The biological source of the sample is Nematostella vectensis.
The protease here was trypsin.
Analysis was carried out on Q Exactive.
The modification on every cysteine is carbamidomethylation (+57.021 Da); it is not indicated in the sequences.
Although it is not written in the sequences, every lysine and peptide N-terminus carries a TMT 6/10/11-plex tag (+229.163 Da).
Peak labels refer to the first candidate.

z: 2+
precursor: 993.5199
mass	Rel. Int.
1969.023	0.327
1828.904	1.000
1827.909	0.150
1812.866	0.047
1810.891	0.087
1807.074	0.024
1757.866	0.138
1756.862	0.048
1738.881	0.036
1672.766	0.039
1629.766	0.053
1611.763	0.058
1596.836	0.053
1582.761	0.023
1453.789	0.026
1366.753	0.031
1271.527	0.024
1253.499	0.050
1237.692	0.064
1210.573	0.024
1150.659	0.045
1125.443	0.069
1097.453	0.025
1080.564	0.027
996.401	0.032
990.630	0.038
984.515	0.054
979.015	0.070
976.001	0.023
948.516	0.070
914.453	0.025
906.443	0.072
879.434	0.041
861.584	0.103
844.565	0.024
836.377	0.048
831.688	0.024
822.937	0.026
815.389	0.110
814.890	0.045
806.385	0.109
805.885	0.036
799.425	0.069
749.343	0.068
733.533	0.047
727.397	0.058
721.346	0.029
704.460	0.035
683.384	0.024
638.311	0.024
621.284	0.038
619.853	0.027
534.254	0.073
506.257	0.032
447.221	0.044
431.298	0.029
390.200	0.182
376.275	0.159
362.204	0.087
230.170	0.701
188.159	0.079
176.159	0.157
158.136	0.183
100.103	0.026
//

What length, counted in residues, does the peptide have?
Residue count: 11.

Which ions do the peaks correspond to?
y1 (376.275), y2 (733.533), y3 (861.584), y4 (990.630), y5 (1150.659), y6 (1237.692), y7++ (683.384), y10 (1596.836), b1 (390.200), b2 (447.221), b3 (534.254), b4 (621.284), b5 (749.343), b6 (836.377), b7 (996.401), b8 (1125.443), b9 (1253.499), b10++ (805.885), y3-NH3 (844.565), a1 (362.204), a3 (506.257), a5 (721.346), a8 (1097.453), precursor-H2O++ (984.515), cleaved tag (230.170)

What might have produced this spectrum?
CGSSQSCEQKK
Conf.: 99%

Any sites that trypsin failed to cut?
missed=1; after K10.

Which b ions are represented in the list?
b1, b2, b3, b4, b5, b6, b7, b8, b9 and b10.